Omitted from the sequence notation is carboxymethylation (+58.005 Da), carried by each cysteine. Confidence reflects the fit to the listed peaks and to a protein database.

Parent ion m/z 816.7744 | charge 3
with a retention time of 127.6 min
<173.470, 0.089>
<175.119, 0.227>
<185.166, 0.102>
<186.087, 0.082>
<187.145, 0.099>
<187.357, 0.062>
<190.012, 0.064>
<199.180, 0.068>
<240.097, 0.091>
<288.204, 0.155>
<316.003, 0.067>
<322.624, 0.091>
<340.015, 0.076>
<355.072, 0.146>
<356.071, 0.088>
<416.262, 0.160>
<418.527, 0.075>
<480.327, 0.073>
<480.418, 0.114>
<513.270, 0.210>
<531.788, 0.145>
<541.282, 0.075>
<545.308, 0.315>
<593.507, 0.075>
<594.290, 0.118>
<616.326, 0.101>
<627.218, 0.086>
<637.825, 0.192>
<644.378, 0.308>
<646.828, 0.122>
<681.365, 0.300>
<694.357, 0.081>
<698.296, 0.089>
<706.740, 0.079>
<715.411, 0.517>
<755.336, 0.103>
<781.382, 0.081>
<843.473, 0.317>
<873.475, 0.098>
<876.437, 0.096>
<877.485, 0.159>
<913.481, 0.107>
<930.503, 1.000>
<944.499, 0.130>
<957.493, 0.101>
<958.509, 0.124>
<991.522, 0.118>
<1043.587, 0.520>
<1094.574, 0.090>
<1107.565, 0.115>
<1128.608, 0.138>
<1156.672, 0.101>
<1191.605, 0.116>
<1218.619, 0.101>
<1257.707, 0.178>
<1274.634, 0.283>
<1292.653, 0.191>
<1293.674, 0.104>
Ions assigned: {"175.119": "y1", "185.166": "a2", "186.087": "internal NA", "288.204": "y2", "416.262": "y3", "513.270": "b5", "545.308": "y4", "644.378": "y5", "681.365": "b7", "715.411": "y6", "843.473": "y7", "877.485": "b9", "913.481": "y8-NH3", "930.503": "y8", "991.522": "b10", "1043.587": "y9", "1156.672": "y10", "1191.605": "b12", "1257.707": "y11", "1274.634": "b13-H2O", "1292.653": "b13"}
Leading candidate: VLGNEPAPVNAETLLSQAVEQLR
How sure: confident, 99%
Other candidates: none found
PTMs: none; Precursor mass error: -0.3 ppm; Bond coverage: 15 of 22; Protein match: Pleckstrin homology domain containing O2 (PLEKHO2, A0A8D0WER9); Taxon: Sus scrofa; Neutral mass: 2447.301 Da

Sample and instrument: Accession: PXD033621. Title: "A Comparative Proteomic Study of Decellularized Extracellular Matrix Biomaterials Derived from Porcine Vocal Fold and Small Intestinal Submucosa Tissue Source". The sample was prepared from Sus scrofa. Sample details: material: vocal fold; treatment: decellularized. Proteins were proteolysed with trypsin. Recorded on Orbitrap Fusion.